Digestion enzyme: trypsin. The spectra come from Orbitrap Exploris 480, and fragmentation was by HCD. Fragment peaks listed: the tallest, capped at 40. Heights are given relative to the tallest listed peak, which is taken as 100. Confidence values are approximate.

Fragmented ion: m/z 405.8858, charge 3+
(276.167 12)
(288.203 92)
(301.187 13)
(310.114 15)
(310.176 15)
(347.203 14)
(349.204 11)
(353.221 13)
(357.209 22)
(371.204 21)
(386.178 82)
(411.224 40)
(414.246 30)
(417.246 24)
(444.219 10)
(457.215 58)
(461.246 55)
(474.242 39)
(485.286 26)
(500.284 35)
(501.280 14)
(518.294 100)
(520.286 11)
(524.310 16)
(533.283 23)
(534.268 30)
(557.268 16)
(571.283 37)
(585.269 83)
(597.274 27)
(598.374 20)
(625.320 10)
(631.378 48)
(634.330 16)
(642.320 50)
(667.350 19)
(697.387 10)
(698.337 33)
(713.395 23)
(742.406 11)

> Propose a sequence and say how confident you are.
RNDAQITELR
How sure: secure

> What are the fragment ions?
288.203 = y2, 386.178 = b3, 417.246 = y3, 457.215 = b4, 500.284 = y4-H2O, 518.294 = y4, 585.269 = b5, 631.378 = y5, 742.406 = y6-NH3